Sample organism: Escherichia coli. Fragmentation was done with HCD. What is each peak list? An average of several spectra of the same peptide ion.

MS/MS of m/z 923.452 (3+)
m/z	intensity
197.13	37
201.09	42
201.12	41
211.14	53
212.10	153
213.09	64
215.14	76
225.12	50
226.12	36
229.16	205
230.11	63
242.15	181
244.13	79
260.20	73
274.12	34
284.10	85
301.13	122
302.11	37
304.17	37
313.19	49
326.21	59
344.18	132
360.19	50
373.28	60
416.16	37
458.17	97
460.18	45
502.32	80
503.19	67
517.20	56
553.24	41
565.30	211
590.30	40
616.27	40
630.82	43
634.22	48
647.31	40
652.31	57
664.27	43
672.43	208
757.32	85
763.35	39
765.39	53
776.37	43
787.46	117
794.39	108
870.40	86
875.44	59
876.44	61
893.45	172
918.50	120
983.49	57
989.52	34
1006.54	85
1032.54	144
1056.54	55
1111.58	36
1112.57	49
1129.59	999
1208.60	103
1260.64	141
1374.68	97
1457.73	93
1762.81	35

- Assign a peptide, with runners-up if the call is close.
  {"LQAGGYGFVISDWNMPNMDGLELLK": "confident, 99%"}

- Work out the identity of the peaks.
  201.12 = internal-IS; 212.10 = internal-PN; 225.12 = b2-NH3; 242.15 = b2; 260.20 = y2; 274.12 = internal-DW-CO; 301.13 = internal-WN; 302.11 = internal-DW; 304.17 = internal-GFV; 313.19 = b3; 373.28 = y3; 416.16 = internal-DWN; 458.17 = internal-PNMD; 502.32 = y4; 503.19 = internal-SDWN; 565.30 = y10++; 590.30 = b6; 630.82 = y11++; 647.31 = b7; 672.43 = y6; 776.37 = b8-H2O; 787.46 = y7; 794.39 = b8; 875.44 = b9-H2O; 876.44 = b9-NH3; 893.45 = b9; 918.50 = y8; 989.52 = b10-NH3; 1006.54 = b10; 1032.54 = y9; 1111.58 = y10-H2O; 1112.57 = y10-NH3; 1129.59 = y10; 1208.60 = b12; 1260.64 = y11; 1374.68 = y12; 1762.81 = y15

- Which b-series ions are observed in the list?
  b2, b3, b6, b7, b8, b9, b10 and b12.

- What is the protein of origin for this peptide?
  Chemotaxis protein CheY (cheY, P0AE67), residues 46 to 70.

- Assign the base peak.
  m/z 1129.59, ion y10, the last 10 residues (PNMDGLELLK), charge 1+.

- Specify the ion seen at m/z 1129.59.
  The signal at m/z 1129.59 corresponds to y10, namely the last 10 residues (PNMDGLELLK), charge 1+.